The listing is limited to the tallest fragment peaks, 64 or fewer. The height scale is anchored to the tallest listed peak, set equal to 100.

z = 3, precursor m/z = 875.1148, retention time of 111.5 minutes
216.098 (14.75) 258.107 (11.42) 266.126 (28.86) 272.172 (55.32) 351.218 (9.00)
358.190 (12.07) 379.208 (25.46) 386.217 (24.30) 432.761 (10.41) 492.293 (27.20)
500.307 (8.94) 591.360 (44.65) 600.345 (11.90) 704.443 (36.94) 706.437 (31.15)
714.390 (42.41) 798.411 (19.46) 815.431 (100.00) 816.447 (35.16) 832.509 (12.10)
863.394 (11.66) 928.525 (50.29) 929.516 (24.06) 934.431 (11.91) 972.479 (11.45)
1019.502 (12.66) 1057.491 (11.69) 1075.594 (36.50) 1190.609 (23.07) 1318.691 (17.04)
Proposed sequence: GAHLLVIQSQEEQDFITNTLNPR
Estimated probability: 0.90
Alternatives: none in contention
Modifications: none
Chemical formula: C114H183N33O38
Mass error: -6.7 ppm
Intensity explained: 75%
Backbone bonds with an ion: 15 of 22
Protein: C-type lectin domain family 4, member a1 (Clec4a1, Q80UI7)
Species: Mus musculus
Annotation: 216.098 is int(QS) | 258.107 is int(QE) | 266.126 is b3 | 272.172 is y2 | 379.208 is b4 | 386.217 is y3 | 492.293 is b5 | 591.360 is b6 | 600.345 is y5 | 704.443 is b7 | 714.390 is y6 | 798.411 is y7-NH3 | 815.431 is y7 | 832.509 is b8 | 928.525 is y8 | 1075.594 is y9 | 1190.609 is y10 | 1318.691 is y11

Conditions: The sample was taken from Mus musculus. Proteolysis was carried out with trypsin. How were the spectra acquired? On Orbitrap Exploris 480, using HCD.